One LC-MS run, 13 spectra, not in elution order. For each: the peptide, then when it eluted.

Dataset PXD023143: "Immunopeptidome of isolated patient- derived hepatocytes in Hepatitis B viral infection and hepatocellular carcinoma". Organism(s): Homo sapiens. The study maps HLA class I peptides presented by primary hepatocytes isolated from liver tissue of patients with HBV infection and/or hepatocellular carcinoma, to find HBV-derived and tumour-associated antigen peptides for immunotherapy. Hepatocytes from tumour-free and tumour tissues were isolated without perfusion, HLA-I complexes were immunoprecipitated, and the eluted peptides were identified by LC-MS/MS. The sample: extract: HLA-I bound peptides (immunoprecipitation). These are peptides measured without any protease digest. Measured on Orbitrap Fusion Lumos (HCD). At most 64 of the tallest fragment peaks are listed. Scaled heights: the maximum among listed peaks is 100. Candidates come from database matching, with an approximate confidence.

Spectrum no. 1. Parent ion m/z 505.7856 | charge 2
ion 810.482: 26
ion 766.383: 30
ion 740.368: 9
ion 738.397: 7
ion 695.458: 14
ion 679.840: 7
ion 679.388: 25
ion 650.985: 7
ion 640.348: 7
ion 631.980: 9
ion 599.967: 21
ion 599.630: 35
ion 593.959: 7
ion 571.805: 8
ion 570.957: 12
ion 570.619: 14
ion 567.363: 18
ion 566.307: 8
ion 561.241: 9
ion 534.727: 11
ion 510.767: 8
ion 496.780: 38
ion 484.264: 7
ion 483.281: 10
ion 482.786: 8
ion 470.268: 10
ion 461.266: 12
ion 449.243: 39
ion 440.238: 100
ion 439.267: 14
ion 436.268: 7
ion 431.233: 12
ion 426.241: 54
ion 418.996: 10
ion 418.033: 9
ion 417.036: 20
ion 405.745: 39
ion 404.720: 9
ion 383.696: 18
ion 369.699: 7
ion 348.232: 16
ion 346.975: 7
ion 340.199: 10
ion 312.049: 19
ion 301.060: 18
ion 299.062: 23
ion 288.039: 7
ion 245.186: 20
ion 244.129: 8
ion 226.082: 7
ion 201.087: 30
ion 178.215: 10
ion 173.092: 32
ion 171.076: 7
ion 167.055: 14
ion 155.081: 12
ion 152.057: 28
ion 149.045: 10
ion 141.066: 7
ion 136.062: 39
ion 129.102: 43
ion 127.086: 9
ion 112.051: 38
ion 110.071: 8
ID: AEDKKGHLI - 99%
Matched peaks:
mz,ion
110.07,H immonium
173.09,a2
201.09,b2
245.19,y2
348.23,y6^2+
383.70,b7^2+
405.75,y7^2+
431.23,b8-H2O^2+
436.27,KGHL internal
439.27,y4
440.24,b8^2+
461.27,y8-H2O^2+
470.27,y8^2+
496.78,precursor-H2O^2+
567.36,y5
695.46,y6
766.38,b7
810.48,y7
Elution time: 25.7 minutes

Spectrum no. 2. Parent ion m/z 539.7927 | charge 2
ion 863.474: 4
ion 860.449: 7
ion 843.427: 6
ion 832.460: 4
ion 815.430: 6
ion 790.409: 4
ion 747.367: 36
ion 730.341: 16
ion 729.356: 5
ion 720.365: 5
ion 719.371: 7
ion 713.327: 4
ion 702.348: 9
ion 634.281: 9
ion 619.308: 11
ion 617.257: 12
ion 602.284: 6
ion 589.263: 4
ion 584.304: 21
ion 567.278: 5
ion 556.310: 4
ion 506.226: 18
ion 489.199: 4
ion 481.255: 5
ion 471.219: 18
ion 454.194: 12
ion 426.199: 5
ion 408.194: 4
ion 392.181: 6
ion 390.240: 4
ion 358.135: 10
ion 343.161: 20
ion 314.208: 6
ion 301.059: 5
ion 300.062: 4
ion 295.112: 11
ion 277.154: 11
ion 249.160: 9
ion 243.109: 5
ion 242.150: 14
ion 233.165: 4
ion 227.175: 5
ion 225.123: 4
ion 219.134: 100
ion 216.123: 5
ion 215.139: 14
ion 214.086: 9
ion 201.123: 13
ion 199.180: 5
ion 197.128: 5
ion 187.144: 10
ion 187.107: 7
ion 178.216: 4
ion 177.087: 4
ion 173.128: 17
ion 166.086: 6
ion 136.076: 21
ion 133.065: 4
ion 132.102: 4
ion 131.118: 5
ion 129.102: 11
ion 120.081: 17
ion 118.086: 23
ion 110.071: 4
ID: LQNDLYITV - 98%
Matched peaks:
mz,ion
118.09,y1
136.08,Y immonium
187.14,IT-CO internal
197.13,IT-H2O internal
201.12,y2-H2O
215.14,IT internal
219.13,y2
225.12,b2-NH3
242.15,b2
243.11,QN internal
249.16,LY-CO internal
277.15,LY internal
314.21,y3-H2O
343.16,NDL internal
358.14,QND internal
390.24,LYI internal
392.18,DLY internal
454.19,b4-NH3
471.22,b4
506.23,NDLY internal
556.31,a5
567.28,b5-NH3
584.30,b5
719.37,a6
729.36,b6-H2O
730.34,b6-NH3
747.37,b6
832.46,a7
843.43,b7-NH3
860.45,b7
Elution time: 76.0 minutes

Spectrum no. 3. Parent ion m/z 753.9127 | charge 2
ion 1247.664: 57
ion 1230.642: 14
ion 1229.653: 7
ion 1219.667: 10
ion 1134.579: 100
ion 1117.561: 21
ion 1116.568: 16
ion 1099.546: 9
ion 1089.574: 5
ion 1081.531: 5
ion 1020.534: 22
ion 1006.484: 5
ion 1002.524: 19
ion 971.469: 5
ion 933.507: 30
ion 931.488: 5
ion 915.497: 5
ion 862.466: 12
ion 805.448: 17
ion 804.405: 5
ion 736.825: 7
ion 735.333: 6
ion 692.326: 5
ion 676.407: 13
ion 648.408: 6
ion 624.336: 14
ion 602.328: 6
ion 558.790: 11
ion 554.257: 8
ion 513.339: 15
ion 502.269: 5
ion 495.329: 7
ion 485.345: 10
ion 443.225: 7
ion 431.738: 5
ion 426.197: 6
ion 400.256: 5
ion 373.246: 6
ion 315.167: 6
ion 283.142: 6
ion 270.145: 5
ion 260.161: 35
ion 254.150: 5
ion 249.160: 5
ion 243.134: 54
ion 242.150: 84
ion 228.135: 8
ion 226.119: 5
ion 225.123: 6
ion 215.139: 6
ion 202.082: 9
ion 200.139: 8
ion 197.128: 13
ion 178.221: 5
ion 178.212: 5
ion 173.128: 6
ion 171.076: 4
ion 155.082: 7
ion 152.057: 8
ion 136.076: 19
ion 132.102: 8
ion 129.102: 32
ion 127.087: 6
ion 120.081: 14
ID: KIGTIYEGASNIQL - 99%
Matched peaks:
mz,ion
132.10,y1
136.08,Y immonium
197.13,TI-H2O internal
200.14,NI-CO internal
202.08,SN internal
215.14,TI internal
228.14,NI internal
242.15,y2-H2O
243.13,y2-NH3
260.16,y2
315.17,SNI internal
373.25,y3
400.26,b4
431.74,b8^2+
443.23,SNIQ internal
485.35,a5
495.33,b5-H2O
513.34,b5
558.79,b11-H2O^2+
624.34,b12^2+
648.41,a6
676.41,b6
805.45,b7
862.47,b8
915.50,b9-H2O
933.51,b9
1002.52,b10-H2O
1020.53,b10
1116.57,b11-H2O
1117.56,b11-NH3
1134.58,b11
1219.67,a12
1229.65,b12-H2O
1230.64,b12-NH3
1247.66,b12
Elution time: 66.9 minutes

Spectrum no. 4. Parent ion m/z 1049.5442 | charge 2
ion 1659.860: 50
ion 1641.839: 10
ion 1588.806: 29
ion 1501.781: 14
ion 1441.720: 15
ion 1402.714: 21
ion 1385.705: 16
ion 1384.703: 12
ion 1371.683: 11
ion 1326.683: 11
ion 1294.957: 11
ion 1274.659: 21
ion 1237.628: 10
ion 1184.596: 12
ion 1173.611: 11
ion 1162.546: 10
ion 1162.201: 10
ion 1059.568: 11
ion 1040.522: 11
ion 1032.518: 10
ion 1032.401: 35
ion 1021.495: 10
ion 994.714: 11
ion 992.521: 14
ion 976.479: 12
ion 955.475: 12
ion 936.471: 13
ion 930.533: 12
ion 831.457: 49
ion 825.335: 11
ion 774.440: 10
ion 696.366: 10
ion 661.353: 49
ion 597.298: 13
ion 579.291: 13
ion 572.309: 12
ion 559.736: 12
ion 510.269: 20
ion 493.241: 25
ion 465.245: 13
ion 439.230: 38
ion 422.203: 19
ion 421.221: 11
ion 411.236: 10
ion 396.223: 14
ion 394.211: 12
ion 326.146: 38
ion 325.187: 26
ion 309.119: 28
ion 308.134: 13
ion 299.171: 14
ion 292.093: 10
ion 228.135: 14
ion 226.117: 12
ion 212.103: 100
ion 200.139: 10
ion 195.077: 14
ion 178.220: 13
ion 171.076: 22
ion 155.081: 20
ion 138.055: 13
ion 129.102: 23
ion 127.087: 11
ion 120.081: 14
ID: NPNIASVQTNEVGLKQADTV - 99%
Matched peaks:
mz,ion
195.08,b2-NH3
200.14,NI-CO internal
212.10,b2
228.14,NI internal
299.17,NIA internal
308.13,b3-H2O
309.12,b3-NH3
325.19,PNI internal
326.15,b3
396.22,PNIA internal
411.24,a4
421.22,b4-H2O
422.20,b4-NH3
439.23,b4
493.24,b5-NH3
510.27,b5
579.29,b6-H2O
597.30,b6
661.35,y6
696.37,b7
774.44,y7
831.46,y8
930.53,y9
992.52,y19^2+
1021.50,b10-H2O
1059.57,y10
1173.61,y11
1274.66,y12
1384.70,y13-H2O
1385.71,y13-NH3
1402.71,y13
1501.78,y14
1588.81,y15
1641.84,y16-H2O
1659.86,y16
Elution time: 57.5 minutes

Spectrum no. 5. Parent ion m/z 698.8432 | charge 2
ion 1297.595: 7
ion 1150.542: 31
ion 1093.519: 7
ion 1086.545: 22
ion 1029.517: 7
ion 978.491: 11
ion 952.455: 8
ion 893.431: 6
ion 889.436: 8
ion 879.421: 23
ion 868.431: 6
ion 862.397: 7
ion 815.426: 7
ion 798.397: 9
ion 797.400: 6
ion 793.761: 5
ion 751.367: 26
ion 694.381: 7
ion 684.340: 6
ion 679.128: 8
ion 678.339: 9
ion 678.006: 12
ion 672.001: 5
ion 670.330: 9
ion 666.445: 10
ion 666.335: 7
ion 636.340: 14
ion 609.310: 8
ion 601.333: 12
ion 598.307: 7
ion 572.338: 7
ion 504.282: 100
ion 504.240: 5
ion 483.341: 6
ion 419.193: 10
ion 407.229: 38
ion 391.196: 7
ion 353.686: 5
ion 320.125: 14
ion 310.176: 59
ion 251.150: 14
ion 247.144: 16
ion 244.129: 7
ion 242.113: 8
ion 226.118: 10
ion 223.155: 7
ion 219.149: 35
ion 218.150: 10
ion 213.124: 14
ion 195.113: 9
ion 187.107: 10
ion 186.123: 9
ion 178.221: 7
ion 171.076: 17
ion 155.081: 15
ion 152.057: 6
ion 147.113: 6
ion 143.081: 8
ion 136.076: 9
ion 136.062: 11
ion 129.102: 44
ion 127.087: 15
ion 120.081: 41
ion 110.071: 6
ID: VFGDVQDGM[Oxidation]TIAK - 99%
Matched peaks:
mz,ion
120.08,F immonium
129.10,y1-H2O
147.11,y1
218.15,y2
219.15,a2
247.14,b2
320.13,FGD internal
391.20,a4
419.19,b4
572.34,y6-CH4SO
636.34,y6
751.37,y7
815.43,y8-CH4SO
862.40,y8-NH3
879.42,y8
978.49,y9
1029.52,y10-CH4SO
1086.55,y11-CH4SO
1093.52,y10
1150.54,y11
Elution time: 48.3 minutes

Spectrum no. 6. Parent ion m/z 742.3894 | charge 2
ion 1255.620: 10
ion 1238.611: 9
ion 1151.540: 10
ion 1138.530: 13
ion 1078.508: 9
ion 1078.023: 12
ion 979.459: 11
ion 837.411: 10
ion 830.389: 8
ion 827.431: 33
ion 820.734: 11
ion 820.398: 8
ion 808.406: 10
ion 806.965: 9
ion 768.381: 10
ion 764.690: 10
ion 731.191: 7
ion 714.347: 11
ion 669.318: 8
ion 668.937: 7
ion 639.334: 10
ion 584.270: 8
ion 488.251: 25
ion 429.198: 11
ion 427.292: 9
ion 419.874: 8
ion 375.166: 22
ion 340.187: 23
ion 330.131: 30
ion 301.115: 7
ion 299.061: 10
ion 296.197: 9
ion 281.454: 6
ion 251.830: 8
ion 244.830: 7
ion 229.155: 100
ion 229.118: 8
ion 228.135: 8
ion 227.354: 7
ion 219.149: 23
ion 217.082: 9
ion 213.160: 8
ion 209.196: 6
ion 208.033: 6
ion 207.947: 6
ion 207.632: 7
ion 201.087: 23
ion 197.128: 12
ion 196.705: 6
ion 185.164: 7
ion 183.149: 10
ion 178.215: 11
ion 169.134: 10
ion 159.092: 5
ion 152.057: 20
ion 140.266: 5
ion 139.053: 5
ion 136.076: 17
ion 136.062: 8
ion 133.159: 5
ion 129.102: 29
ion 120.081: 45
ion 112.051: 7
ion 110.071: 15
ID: AEEVPIEPYNIPL - 99%
Matched peaks:
mz,ion
136.08,Y immonium
201.09,b2
229.16,y2
330.13,b3
340.19,PIE internal
375.17,PYN internal
429.20,b4
488.25,PYNI internal
639.33,b6
714.35,PIEPYN internal
768.38,b7
827.43,y7-H2O
1255.62,b11
Elution time: 88.5 minutes

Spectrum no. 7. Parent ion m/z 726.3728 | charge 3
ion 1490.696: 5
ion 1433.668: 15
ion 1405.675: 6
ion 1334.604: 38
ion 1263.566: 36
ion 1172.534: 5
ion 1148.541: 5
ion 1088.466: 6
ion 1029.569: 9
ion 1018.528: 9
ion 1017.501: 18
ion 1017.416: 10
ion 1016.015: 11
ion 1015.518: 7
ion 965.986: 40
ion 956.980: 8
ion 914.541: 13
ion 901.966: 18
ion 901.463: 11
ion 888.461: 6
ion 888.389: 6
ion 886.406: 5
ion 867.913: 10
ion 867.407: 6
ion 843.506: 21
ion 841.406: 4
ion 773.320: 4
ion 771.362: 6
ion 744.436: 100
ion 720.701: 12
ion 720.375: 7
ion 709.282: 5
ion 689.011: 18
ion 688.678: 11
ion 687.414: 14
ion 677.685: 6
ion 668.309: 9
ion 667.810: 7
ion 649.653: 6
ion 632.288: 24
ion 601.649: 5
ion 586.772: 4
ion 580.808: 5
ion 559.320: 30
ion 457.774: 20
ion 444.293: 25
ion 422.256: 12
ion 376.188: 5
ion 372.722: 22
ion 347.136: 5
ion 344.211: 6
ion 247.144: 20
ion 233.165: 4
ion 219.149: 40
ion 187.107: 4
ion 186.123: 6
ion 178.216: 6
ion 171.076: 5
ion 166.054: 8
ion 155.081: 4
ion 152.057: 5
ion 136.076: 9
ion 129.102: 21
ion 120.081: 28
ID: FVEGAREVEMDAVGKDGRVI - 99%
Matched peaks:
mz,ion
120.08,F immonium
186.12,GK internal
219.15,a2
247.14,b2
344.21,y6^2+
372.72,y7^2+
376.19,b3
422.26,y8^2+
444.29,y4
457.77,y9^2+
559.32,y5
580.81,y11^2+
632.29,b11^2+
667.81,b12^2+
668.31,b12^2+ 13C
687.41,y6
720.38,precursor-H2O^3+
720.70,precursor-NH3^3+
744.44,y7
843.51,y8
867.41,b16^2+
867.91,b16^2+ 13C
888.46,b8
901.46,y17^2+
901.97,y17^2+ 13C
914.54,y9
956.98,y18-H2O^2+
965.99,y18^2+
1015.52,y19^2+
1016.02,y19^2+ 13C
1017.50,b9
1029.57,y10
1148.54,b10
1263.57,b11
1334.60,b12
1405.68,a13
1433.67,b13
1490.70,b14
Elution time: 56.5 minutes

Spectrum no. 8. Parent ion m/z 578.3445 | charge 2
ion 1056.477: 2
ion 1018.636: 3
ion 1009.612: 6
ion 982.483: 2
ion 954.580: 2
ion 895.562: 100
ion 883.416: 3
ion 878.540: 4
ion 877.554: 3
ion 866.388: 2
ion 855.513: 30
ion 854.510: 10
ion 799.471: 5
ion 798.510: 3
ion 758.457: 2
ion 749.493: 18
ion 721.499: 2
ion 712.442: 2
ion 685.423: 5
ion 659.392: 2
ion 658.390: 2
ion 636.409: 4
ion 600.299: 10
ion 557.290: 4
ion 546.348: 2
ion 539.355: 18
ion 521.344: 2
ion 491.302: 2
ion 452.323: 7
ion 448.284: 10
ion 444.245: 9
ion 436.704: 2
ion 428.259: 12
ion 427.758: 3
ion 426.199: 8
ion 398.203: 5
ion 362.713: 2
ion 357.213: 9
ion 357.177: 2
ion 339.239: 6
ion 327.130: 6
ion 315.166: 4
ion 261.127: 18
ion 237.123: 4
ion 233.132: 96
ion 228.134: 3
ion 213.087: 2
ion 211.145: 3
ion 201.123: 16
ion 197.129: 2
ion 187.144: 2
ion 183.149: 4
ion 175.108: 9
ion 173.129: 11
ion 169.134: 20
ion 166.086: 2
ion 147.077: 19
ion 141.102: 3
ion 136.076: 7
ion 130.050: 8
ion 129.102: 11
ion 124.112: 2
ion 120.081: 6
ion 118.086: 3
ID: M[Oxidation]IPLKISPLQ - 99%
Matched peaks:
mz,ion
130.05,y1-NH3
147.08,y1
173.13,IS-CO internal
183.15,IP-CO internal
197.13,b2-CH4SO
201.12,IS internal
211.15,IP internal
233.13,a2
261.13,b2
339.24,PLK internal
357.21,y3
444.25,y4
448.28,y8^2+
452.32,IPLK internal
539.36,PLKIS internal
546.35,precursor-CH4SO^2+
636.41,PLKISP internal
685.42,y6
712.44,b6
798.51,y7
799.47,b7
877.55,y8-H2O
878.54,y8-NH3
895.56,y8
1009.61,b9
Elution time: 67.9 minutes

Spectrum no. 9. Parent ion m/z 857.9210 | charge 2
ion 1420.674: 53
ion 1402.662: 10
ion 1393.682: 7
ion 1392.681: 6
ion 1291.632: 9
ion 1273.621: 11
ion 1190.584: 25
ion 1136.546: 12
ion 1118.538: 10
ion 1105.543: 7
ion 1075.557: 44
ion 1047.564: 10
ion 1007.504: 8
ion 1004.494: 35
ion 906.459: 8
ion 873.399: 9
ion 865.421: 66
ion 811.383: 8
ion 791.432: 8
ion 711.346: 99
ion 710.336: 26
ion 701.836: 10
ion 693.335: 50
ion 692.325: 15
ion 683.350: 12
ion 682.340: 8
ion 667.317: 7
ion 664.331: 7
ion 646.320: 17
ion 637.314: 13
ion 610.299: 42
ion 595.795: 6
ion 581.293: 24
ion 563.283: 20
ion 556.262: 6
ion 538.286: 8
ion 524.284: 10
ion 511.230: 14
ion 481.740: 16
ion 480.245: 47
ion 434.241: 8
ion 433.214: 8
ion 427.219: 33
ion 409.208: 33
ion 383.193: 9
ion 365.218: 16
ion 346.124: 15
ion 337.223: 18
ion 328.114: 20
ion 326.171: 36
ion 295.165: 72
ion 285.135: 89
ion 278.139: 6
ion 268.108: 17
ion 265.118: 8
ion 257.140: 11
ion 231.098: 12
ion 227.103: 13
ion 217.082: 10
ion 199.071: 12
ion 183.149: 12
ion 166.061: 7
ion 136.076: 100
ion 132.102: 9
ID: FHPEVTPGPIDTEYL - 99%
Matched peaks:
mz,ion
132.10,y1
136.08,Y immonium
199.07,DT-H2O internal
217.08,DT internal
227.10,PE internal
231.10,TE internal
257.14,a2
285.14,b2
295.17,y2
326.17,PEV internal
328.11,DTE-H2O internal
346.12,DTE internal
365.22,PGPI internal
383.19,GPID internal
427.22,PEVT internal
433.21,b8^2+
480.25,PGPID internal
481.74,b9^2+
511.23,b4
538.29,b10^2+
556.26,PIDTE internal
581.29,PEVTPG internal
595.80,b11^2+
610.30,b5
637.31,b12-H2O^2+
646.32,b12^2+
683.35,a6
693.34,b6-H2O
701.84,b13-H2O^2+
711.35,b6
865.42,b8
1004.49,y9
1047.56,a10
1075.56,b10
1105.54,y10
1190.58,b11
1273.62,b12-H2O
1291.63,b12
1392.68,a13
1393.68,a13 13C
1402.66,b13-H2O
1420.67,b13
Elution time: 73.5 minutes

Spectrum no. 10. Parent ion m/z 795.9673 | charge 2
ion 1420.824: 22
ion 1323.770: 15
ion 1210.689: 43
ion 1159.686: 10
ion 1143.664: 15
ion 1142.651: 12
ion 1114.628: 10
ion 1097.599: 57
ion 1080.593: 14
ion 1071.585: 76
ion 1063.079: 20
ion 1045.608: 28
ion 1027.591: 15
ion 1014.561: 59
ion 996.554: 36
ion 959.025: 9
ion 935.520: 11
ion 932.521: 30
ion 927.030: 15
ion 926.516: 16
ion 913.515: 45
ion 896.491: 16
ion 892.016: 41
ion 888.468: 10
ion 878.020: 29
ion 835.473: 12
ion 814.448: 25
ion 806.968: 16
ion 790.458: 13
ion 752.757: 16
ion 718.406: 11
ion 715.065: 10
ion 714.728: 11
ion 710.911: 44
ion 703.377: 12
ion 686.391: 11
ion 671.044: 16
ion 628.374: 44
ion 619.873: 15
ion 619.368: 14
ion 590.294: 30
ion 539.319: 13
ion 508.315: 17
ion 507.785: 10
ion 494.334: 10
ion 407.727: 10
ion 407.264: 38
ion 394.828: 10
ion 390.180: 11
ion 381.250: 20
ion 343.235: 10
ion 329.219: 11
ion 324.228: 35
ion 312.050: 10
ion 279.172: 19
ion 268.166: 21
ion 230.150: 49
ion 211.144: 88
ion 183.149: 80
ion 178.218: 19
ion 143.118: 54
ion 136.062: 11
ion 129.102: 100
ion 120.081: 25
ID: GIPLLTNFQVTKLF - 99%
Matched peaks:
mz,ion
120.08,F immonium
143.12,a2
268.17,b3
279.17,y2
324.23,IPL internal
329.22,VTK internal
343.24,TKL internal
381.25,b4
390.18,NFQ internal
407.26,y3
494.33,b5
508.32,y4
539.32,PLLTN internal
686.39,PLLTNF internal
710.91,y12^2+
718.41,y6-NH3
996.55,y8
1097.60,y9
1210.69,y10
1323.77,y11
1420.82,y12
Elution time: 102.3 minutes

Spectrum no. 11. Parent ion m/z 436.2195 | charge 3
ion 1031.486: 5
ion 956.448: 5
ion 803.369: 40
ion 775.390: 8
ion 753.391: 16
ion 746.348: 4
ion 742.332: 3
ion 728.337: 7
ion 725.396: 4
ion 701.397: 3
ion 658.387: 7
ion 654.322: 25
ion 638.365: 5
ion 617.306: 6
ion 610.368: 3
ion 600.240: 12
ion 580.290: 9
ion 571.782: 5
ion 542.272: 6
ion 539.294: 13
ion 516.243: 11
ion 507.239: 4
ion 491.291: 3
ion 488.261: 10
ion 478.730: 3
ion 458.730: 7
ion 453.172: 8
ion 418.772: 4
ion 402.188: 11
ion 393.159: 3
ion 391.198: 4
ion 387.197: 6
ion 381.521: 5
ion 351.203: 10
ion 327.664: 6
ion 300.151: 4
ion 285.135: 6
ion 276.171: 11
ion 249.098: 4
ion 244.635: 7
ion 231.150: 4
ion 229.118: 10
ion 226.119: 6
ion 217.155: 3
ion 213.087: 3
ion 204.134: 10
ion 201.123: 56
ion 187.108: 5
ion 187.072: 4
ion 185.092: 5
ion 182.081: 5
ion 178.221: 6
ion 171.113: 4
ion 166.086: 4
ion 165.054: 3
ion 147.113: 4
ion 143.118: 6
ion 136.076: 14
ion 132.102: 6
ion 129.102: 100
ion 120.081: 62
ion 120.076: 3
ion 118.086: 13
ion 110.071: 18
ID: FKDLGEEHFKG - 99%
Matched peaks:
mz,ion
110.07,H immonium
120.08,F immonium
187.11,y2-NH3
204.13,y2
244.64,y4^2+
276.17,b2
300.15,y5-H2O^2+
351.20,y3
387.20,y10^3+
391.20,b3
402.19,y7^2+
453.17,GEEH internal
458.73,y8^2+
478.73,b8^2+
488.26,y4
507.24,y9-H2O^2+
516.24,y9^2+
542.27,EHFK internal
571.78,y10-NH3^2+
580.29,y10^2+
617.31,y5
728.34,y6-H2O
746.35,y6
803.37,y7
956.45,b8
1031.49,y9
Elution time: 39.0 minutes

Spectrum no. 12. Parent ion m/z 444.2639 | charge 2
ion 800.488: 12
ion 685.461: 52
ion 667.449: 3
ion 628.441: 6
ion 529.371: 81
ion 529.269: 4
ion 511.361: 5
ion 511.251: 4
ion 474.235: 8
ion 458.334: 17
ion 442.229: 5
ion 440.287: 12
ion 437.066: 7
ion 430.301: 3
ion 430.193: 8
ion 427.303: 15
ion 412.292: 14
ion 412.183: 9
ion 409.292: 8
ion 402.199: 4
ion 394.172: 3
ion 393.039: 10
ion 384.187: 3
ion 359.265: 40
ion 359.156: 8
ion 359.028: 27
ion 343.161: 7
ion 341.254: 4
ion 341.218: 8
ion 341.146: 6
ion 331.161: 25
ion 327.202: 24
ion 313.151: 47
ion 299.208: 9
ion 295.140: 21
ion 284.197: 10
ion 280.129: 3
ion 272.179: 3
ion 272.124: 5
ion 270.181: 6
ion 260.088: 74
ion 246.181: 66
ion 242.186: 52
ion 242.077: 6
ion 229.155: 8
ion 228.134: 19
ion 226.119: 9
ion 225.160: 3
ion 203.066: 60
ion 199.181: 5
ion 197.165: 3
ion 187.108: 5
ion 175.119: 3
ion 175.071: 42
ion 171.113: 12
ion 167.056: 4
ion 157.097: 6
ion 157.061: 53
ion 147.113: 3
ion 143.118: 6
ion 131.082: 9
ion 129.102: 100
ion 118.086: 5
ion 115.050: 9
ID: SDGVAVLKV - 99%
Matched peaks:
mz,ion
118.09,y1
129.10,GV-CO internal
143.12,VA-CO internal
157.10,GV internal
171.11,VA internal
175.07,a2
203.07,b2
228.13,GVA internal
229.16,y2-NH3
242.08,b3-H2O
242.19,LK internal
246.18,y2
260.09,b3
270.18,VAV internal
272.12,DGV internal
284.20,AVL internal
327.20,GVAV internal
331.16,a4
341.15,b4-H2O
341.25,y3-H2O
343.16,DGVA internal
359.16,b4
359.27,y3
402.20,a5
412.18,b5-H2O
412.29,AVLK internal
430.19,b5
458.33,y4
511.25,b6-H2O
529.37,y5
628.44,y6
685.46,y7
800.49,y8
Elution time: 56.3 minutes

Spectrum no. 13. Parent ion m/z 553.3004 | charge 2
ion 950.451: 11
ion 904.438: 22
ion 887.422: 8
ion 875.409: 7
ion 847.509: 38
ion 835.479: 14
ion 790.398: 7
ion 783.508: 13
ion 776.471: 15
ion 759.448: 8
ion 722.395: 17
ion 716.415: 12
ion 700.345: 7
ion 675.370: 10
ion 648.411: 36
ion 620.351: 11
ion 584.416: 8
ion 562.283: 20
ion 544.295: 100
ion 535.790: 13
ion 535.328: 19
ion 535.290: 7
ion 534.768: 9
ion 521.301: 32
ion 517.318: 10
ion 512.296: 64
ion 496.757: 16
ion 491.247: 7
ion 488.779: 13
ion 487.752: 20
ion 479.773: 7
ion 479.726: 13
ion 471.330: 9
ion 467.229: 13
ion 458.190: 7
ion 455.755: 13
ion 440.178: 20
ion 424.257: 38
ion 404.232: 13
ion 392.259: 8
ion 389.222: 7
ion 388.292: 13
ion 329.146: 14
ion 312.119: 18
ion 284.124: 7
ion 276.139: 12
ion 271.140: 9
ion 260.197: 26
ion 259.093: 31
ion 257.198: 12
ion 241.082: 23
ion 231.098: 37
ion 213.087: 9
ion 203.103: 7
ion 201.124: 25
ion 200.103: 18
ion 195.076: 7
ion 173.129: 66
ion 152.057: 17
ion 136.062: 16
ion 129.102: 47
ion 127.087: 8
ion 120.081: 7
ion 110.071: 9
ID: EEAQIM[Oxidation]KKL - 99%
Matched peaks:
mz,ion
200.10,AQ internal
231.10,a2
241.08,b2-H2O
257.20,KK internal
259.09,b2
260.20,y2
276.14,M[Oxidation]K internal
312.12,b3-H2O
329.15,EAQ internal
388.29,y3
389.22,IM[Oxidation]K internal
392.26,y7-CH4SO^2+
404.23,M[Oxidation]KK internal
424.26,y7^2+
440.18,b4-H2O
458.19,b4
471.33,y4-CH4SO
479.77,y8-H2O^2+
487.75,b8^2+
488.78,y8^2+
517.32,y4-H2O
521.30,precursor-CH4SO^2+
535.33,y4
544.30,precursor-H2O^2+
584.42,y5-CH4SO
648.41,y5
759.45,y6-NH3
776.47,y6
783.51,y7-CH4SO
847.51,y7
Elution time: 30.8 minutes